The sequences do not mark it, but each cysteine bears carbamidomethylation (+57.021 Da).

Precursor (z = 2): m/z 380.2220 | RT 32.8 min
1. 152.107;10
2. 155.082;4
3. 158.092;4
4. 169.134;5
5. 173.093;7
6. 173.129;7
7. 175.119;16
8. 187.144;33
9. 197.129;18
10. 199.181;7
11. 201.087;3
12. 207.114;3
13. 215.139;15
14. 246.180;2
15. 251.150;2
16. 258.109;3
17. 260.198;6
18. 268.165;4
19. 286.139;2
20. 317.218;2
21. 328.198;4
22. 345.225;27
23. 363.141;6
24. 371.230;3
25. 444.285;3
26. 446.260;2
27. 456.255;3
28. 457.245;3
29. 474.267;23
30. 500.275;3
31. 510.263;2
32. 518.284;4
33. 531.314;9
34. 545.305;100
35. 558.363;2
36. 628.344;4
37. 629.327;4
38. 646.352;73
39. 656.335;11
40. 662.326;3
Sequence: LTAEGLR [confident, 99%]
Theoretical neutral mass: 758.4287 Da | Intensity explained: 78% | Backbone bonds with an ion: 5 of 6 | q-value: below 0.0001 | From protein: 6,7-dimethyl-8-ribityllumazine synthase (ribH, O66529) | Protein positions: 8-14 | Taxon: Aquifex aeolicus
Ion assignments:
1. 152.107;10 <unknown>
2. 155.082;4 <int(TA-H2O)>
3. 158.092;4 <y1-NH3>
4. 169.134;5 <unknown>
5. 173.093;7 <int(TA)>
6. 173.129;7 <unknown>
7. 175.119;16 <y1>
8. 187.144;33 <a2>
9. 197.129;18 <b2-H2O>
10. 199.181;7 <unknown>
11. 201.087;3 <int(AE)>
12. 207.114;3 <unknown>
13. 215.139;15 <b2>
14. 246.180;2 <unknown>
15. 251.150;2 <unknown>
16. 258.109;3 <int(AEG)>
17. 260.198;6 <unknown>
18. 268.165;4 <b3-H2O>
19. 286.139;2 <unknown>
20. 317.218;2 <unknown>
21. 328.198;4 <y3-NH3>
22. 345.225;27 <y3>
23. 363.141;6 <unknown>
24. 371.230;3 <unknown>
25. 444.285;3 <unknown>
26. 446.260;2 <unknown>
27. 456.255;3 <y4-H2O>
28. 457.245;3 <y4-NH3>
29. 474.267;23 <y4>
30. 500.275;3 <unknown>
31. 510.263;2 <unknown>
32. 518.284;4 <unknown>
33. 531.314;9 <unknown>
34. 545.305;100 <y5>
35. 558.363;2 <unknown>
36. 628.344;4 <y6-H2O>
37. 629.327;4 <y6-NH3>
38. 646.352;73 <y6>
39. 656.335;11 <unknown>
40. 662.326;3 <unknown>

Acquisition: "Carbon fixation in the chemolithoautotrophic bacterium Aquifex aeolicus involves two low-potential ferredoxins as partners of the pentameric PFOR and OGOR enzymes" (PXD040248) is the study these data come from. The specimen is from Aquifex aeolicus. Sample conditions: strain: VF5; material: cells; medium: SME mineral medium with thiosulfate under H2/CO2; time: late exponential phase; extract: total protein extract (5% SDS), S-Trap digestion. Proteins were proteolysed with trypsin. Acquisition details: instrument Q Exactive, fragmentation HCD.